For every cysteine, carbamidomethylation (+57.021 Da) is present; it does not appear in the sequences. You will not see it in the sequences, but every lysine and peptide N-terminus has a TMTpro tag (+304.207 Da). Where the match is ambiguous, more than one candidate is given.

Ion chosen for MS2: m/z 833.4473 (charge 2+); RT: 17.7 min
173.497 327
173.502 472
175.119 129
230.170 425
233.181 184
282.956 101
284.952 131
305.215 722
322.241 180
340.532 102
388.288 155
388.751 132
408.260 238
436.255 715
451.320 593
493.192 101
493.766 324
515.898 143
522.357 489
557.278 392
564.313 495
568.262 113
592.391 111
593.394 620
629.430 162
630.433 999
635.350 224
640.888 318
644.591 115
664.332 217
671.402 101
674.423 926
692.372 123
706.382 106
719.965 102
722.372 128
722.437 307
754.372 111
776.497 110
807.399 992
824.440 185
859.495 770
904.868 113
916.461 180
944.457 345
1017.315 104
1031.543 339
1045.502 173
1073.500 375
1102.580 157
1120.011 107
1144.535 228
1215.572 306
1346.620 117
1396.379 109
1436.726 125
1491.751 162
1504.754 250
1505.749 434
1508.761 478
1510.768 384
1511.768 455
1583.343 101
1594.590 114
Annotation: [(451.320, "y1"), (522.357, "y2"), (593.394, "y3"), (722.437, "y4"), (859.495, "y5"), (1031.543, "y7"), (1102.580, "y8"), (436.255, "b1"), (564.313, "b2"), (635.350, "b3"), (692.372, "b4"), (807.399, "b5"), (944.457, "b6"), (1073.500, "b7"), (1144.535, "b8"), (1215.572, "b9"), (408.260, "a1"), (916.461, "a6"), (1045.502, "a7"), (824.440, "parent-H2O 2+"), (305.215, "tag ion")]
Leading candidate: MQAGDHEAAK (almost certain)
Elemental formula: C58[13C]14H118N16[15N]4O22S; Error: -0.1 ppm; Share of listed intensity explained: 46%; Protein match: Calcium/calmodulin-dependent protein kinase type IV (Camk4, P13234); Neutral mass: 1664.880 Da

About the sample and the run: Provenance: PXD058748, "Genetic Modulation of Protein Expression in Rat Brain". The sample under study is from Rattus norvegicus. Recorded for this sample: material: whole brain. The protein sample was treated with trypsin for digestion. Instrument = Orbitrap Fusion; fragmentation = HCD.